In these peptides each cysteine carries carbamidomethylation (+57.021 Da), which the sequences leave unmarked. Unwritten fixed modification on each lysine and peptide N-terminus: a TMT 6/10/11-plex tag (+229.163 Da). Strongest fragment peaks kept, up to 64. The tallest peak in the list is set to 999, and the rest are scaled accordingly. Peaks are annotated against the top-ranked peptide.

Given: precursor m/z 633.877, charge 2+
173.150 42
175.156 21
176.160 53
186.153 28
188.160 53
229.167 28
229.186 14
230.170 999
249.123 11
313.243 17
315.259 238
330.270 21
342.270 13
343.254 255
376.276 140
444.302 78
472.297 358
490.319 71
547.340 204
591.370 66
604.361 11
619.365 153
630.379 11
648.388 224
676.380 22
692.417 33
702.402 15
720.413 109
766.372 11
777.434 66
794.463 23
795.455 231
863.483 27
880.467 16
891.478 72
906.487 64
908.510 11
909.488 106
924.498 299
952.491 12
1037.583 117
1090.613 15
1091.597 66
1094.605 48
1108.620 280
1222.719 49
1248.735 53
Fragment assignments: y1 376.276; y2 490.319; y3 547.340; y4 648.388; y5 795.455; y6 924.498; b1 343.254; b2 472.297; b3 619.365; b4 720.413; b5 777.434; b6 891.478; y4-H2O 630.379; y6-H2O 906.487; b4-H2O 702.402; a1 315.259; a2 444.302; a3 591.370; a4 692.417; a6 863.483; internal FT 249.123; whole tag 230.170
Possible sequences:
1. IEFTGNK: 99%
Modifications: only the fixed ones | Elemental formula: C52[13C]8H97N11[15N]2O16 | Calculated mass: 1265.7385 Da | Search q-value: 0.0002 | From protein: Large ribosomal subunit protein uL13 (rplM, Q99S51)

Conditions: The biological source of the sample is Staphylococcus aureus. Peptides were generated by digestion with trypsin. Acquired on Q Exactive.